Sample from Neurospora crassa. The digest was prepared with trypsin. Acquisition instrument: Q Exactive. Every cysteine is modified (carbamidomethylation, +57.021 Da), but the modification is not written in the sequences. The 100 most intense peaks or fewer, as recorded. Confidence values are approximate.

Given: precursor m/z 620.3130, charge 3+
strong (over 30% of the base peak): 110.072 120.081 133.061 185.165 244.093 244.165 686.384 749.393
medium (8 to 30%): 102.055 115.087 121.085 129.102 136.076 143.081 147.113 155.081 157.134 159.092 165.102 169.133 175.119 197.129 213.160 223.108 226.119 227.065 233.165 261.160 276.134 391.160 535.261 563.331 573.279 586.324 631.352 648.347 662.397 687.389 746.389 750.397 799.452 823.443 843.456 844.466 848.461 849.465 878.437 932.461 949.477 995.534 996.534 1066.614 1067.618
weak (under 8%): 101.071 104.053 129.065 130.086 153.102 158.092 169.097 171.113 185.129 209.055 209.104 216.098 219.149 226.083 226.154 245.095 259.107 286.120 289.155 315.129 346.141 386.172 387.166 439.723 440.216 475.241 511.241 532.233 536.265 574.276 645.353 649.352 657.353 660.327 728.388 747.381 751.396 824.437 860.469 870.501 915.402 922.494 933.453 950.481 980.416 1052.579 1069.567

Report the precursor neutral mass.
Evaluating 3 × (m/z − 1.00728) gives 1857.917 Da.

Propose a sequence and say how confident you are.
FQQAWEFVHPVEVSR
Reliability: very high

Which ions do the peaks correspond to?
| m/z | ion |
|---|---|
| 175.12 | y1 +R |
| 686.38 | y6 |
| 823.44 | y7 +H |
| 1069.57 | y9 +FV |
| 276.13 | b2 +FQ |
| 158.09 | y1-17 |
| 259.11 | b2-17 |
| 387.17 | b3-17 |
| 101.07 | Q immonium |
| 102.06 | E immonium |
| 110.07 | H immonium |
| 120.08 | F immonium |
| 159.09 | W immonium |
| 121.09 | F immonium+i |
| 687.39 | y6+i |